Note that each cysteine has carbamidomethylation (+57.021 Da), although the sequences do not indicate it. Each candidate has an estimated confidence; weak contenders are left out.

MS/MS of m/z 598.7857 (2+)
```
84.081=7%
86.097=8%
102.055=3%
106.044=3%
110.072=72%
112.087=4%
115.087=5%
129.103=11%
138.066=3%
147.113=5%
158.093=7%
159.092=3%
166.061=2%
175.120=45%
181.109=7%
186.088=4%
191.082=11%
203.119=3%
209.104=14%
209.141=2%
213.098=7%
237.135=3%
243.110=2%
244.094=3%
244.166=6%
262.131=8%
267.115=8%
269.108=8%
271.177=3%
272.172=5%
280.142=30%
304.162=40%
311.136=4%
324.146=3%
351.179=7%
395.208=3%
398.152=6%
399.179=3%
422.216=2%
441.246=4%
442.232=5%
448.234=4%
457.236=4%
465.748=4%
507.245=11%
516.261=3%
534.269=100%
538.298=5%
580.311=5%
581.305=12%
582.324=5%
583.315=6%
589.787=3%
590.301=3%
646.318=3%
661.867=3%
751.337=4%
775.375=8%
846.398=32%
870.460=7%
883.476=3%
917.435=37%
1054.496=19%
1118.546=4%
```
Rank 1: AAHAAENLDER 0.99
PTMs: none; Elemental formula: C48H77N17O19; Calculated monoisotopic mass: 1195.5582 Da; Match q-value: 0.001; Source protein: Large ribosomal subunit assembly factor BipA (typA, A0ABY3Z130); Protein positions: 35-45; Measured neutral mass: 1195.557 Da; Cleavage: one end was not made by the enzyme
Ion assignments:
86.097,imm. L/I
102.055,imm. E
110.072,imm. H
112.087,imm. R-NH3
115.087,a2
158.093,y1-NH3
175.120,y1
181.109,AH-CO internal
209.104,AH internal
244.094,EN internal
262.131,b3-H2O
280.142,b3
304.162,y2
324.146,b7-H2O++
351.179,b4
422.216,b5
589.787,parent-H2O++
646.318,y5
846.398,y7
917.435,y8
1054.496,y9

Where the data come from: This one is from Streptomyces rimosus subsp. rimosus. The sample: material: cells. Protease used: trypsin. Data were collected on Q Exactive HF. Multiply charged fragments may be listed at their singly charged m/z, since the data were charge-deconvoluted.